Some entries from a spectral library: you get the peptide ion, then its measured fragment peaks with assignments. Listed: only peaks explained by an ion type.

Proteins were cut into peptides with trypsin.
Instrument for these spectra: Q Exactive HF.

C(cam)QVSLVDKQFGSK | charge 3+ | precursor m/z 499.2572
120.081 41 immonium F
129.102 100 y1-H2O
130.086 28 y1-NH3
133.042 54 a1
147.113 32 y1
272.073 15 b2-NH3
289.096 30 b2
438.240 18 y4
454.750 13 y8++
511.293 14 y9++
548.279 12 y5-H2O
549.271 15 y5-NH3
554.803 29 y10++
604.337 15 y11++
659.861 31 y12-NH3++
694.391 17 y6
809.414 56 y7
908.477 37 y8
Est. probability: 0.99

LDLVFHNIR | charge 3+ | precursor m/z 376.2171
120.081 49 immonium F
175.119 31 y1
201.124 73 a2
229.118 58 b2
270.157 44 y4++
343.688 21 y5++
393.224 20 y6++
402.247 30 y3
539.305 52 y4
686.373 100 y5
785.435 27 y6
Est. probability: 0.99

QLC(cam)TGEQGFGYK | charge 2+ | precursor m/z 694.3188
120.081 24 immonium F
129.103 48 y1-H2O
130.086 27 y1-NH3
133.043 82 immonium C(cam)
136.076 44 immonium Y
147.113 50 y1
187.069 15 internal-GE
214.154 91 a2
224.139 27 b2-H2O
225.122 19 b2-NH3
242.150 24 b2
310.177 13 y2
367.197 50 y3
385.156 26 b3-NH3
571.287 57 y5
682.313 26 y6-NH3
685.317 55 precursor-H2O++
699.348 27 y6
828.386 29 y7
885.411 100 y8
Est. probability: 0.99

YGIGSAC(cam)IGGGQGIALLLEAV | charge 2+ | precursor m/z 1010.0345
136.076 15 immonium Y
189.123 21 y2
242.151 13 internal-GIA
298.213 18 internal-IAL
300.156 14 y3-H2O
314.170 22 internal-LEA
318.166 13 y3
356.219 19 internal-LLE
427.255 11 internal-LLEA
709.298 13 b7
822.377 31 b8
1121.502 23 b12
1178.522 99 b13
1291.603 31 b14
1344.631 14 b15-H2O
1362.647 100 b15
1458.686 11 b16-NH3
1475.733 37 b16
1588.828 11 b17
Est. probability: 0.99